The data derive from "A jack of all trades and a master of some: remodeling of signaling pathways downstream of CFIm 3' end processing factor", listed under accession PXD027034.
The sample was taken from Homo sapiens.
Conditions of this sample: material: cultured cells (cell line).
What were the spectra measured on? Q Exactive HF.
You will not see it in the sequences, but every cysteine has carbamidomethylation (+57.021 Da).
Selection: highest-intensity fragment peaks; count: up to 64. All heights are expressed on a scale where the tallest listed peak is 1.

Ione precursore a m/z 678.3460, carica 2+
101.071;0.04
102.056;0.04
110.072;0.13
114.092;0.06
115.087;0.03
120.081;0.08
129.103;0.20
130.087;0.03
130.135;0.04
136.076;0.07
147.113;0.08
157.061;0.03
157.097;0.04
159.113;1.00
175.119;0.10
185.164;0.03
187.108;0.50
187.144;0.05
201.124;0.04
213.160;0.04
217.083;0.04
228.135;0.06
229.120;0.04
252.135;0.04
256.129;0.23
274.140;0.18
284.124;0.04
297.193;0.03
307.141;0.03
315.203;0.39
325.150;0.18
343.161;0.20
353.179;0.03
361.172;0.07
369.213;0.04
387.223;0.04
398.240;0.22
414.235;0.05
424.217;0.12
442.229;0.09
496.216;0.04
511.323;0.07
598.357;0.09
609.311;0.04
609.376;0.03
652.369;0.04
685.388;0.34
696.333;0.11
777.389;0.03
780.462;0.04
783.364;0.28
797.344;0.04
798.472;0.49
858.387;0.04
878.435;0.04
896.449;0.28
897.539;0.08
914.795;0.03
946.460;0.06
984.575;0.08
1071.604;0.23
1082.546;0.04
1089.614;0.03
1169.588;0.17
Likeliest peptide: SVSSVLSSLT[Phospho]PAK, 0.99
Modified residues: phosphorylation on T10
Formula: C55H99N14O23P
Calculated mass: 1354.6745 Da
Precursor error: +2.2 ppm
Matched intensity: 77%
Bond coverage: 9 of 12
From protein: Metastasis-associated protein MTA1 (MTA1, Q13330)
Species: Homo sapiens
Measured neutral mass: 1354.677 Da
Order not shown by the fragments: S1-V2, S8-L9, P11-A12
Peak annotations: 147.113 -> y1, 315.203 -> y3, 496.216 -> y4, 696.333 -> y6, 783.364 -> y7, 896.449 -> y8, 1082.546 -> y10, 1169.588 -> y11, 187.108 -> b2, 274.140 -> b3, 361.172 -> b4, 129.103 -> y1-H2O, 130.087 -> y1-NH3, 201.124 -> y2-NH3, 297.193 -> y3-H2O, 398.240 -> y4-H3PO4, 511.323 -> y5-H3PO4, 598.357 -> y6-H3PO4, 685.388 -> y7-H3PO4, 798.472 -> y8-H3PO4, 878.435 -> y8-H2O, 897.539 -> y9-H3PO4, 984.575 -> y10-H3PO4, 1071.604 -> y11-H3PO4, 256.129 -> b3-H2O, 343.161 -> b4-H2O, 442.229 -> b5-H2O, 159.113 -> a2, 185.164 -> int(VL-CO), 213.160 -> int(VL), 387.223 -> int(SSVL)